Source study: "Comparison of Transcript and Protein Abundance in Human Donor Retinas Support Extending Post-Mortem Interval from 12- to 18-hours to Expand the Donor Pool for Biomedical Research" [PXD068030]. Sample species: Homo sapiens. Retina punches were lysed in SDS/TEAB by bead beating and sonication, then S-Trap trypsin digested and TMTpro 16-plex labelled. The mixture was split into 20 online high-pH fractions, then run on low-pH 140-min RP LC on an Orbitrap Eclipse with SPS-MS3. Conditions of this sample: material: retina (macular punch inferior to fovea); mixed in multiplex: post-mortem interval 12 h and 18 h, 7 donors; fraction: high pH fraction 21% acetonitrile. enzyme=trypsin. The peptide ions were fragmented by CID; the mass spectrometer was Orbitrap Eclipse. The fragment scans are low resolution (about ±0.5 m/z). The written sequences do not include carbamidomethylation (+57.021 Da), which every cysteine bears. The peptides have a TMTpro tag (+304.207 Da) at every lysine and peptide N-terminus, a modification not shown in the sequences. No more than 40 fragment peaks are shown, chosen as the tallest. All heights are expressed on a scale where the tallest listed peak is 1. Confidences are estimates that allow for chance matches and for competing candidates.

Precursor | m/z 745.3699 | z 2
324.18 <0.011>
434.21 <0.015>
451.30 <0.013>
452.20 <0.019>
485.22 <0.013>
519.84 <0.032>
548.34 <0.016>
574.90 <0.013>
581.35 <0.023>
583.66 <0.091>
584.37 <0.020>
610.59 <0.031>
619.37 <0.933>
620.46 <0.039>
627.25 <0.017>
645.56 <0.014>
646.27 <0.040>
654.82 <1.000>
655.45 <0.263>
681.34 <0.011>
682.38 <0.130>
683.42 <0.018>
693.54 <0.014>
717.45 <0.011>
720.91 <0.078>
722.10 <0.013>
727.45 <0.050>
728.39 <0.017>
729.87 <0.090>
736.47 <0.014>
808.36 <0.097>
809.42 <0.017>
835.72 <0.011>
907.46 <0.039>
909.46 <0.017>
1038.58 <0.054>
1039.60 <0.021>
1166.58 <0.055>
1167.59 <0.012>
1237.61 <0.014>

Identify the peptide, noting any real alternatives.
EFTPQMQAAY, secure, 99%

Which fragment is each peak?
324.18 y3, 452.20 y4, 808.36 y7, 581.35 b2, 682.38 b3, 907.46 b5, 1038.58 b6, 1166.58 b7, 1237.61 b8, 683.42 b3+i, 809.42 y7+i, 1039.60 b6+i, 1167.59 b7+i